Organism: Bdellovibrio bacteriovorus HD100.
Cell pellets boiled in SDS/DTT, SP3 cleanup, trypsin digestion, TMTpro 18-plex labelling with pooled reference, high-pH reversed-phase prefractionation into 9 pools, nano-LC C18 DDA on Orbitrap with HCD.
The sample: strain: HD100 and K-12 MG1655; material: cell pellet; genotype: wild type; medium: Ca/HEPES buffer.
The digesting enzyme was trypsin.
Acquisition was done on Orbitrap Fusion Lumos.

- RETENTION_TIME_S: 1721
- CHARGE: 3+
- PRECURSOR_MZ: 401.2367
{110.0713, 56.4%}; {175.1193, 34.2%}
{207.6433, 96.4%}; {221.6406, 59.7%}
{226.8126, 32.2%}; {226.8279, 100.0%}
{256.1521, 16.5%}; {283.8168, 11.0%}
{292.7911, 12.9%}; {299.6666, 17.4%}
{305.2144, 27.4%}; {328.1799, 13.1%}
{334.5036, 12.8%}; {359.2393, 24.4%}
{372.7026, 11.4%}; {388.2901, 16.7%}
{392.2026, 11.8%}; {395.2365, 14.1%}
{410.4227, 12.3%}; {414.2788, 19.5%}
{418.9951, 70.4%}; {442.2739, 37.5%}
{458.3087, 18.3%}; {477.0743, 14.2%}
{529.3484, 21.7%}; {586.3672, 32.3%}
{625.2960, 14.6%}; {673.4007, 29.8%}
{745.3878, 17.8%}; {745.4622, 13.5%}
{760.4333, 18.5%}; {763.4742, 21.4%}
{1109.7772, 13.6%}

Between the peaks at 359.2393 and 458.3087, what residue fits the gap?
The gap is 99.0694, which matches valine (V), residue mass 99.0684.

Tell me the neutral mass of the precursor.
1200.688 Da [(m/z − 1.00728) × 3].

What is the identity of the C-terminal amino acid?
That is arginine (R).

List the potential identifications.
[TMTpro]-HSSGAVLAR
Estimated probability: 0.99

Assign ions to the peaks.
[(175.1193, "y1"), (359.2393, "y3"), (458.3087, "y4"), (529.3484, "y5"), (586.3672, "y6"), (673.4007, "y7"), (760.4333, "y8"), (442.2739, "b1"), (221.6406, "b1²⁺"), (372.7026, "b5²⁺"), (256.1521, "b2-H2O²⁺"), (299.6666, "b3-H2O²⁺"), (328.1799, "b4-H2O²⁺"), (414.2788, "a1"), (395.2365, "prec-H2O³⁺"), (110.0713, "immonium H"), (305.2144, "cleaved tag")]

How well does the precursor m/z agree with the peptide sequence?
Error in ppm: -1.4 (calculated m/z 401.2373).

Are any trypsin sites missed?
There are none.

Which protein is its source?
histidine kinase (Bd2576, Q6MK37), residues 99 to 107.